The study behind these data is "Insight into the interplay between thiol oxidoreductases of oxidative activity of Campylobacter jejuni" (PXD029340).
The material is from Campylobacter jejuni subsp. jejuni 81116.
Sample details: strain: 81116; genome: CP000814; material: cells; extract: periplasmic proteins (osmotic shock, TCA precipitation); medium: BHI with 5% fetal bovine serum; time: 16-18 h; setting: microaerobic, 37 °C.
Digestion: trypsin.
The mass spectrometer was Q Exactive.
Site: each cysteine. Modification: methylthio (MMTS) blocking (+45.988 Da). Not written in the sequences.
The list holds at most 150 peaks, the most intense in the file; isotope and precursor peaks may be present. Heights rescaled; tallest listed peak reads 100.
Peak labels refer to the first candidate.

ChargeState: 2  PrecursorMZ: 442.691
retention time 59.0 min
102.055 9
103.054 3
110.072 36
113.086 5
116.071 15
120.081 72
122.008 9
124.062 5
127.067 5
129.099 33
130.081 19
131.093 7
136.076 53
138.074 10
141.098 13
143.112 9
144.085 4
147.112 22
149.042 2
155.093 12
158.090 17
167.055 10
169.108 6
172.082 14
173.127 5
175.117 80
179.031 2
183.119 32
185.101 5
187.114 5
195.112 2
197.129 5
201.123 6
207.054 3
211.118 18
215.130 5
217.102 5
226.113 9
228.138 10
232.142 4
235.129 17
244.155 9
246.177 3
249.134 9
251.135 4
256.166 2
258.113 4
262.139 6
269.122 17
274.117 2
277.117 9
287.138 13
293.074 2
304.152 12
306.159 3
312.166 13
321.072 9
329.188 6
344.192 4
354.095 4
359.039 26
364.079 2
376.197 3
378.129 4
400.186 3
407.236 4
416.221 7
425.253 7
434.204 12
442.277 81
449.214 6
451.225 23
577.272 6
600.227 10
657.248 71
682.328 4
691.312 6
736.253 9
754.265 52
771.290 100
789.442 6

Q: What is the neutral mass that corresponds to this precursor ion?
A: The value is 883.367 Da, the product of (m/z − 1.00728) and 2.

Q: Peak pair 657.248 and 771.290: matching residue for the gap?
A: The match is asparagine (N): gap 114.042, residue mass 114.043.

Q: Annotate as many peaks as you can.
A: 102.055 = imm. E, 120.081 = imm. F, 158.090 = y_1-NH3, 175.117 = y_1, 228.138 = b_2, 277.117 = internal-FE, 287.138 = y_2-NH3, 354.095 = internal-GCF, 434.204 = y_3-NH3, 451.225 = y_3, 600.227 = y_4, 657.248 = y_5, 754.265 = y_6-NH3, 771.290 = y_6

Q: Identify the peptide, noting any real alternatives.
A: INGCFER
Certainty: strong, 95%

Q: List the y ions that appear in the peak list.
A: y1, y3, y4, y5 and y6.

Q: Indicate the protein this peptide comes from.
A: C-type cytochrome (BLL34_04570, A0A5T1SA83), residues 139 to 145 (shared; other genes: 21).

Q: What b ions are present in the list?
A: b2.

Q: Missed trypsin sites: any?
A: Missed cleavages: none.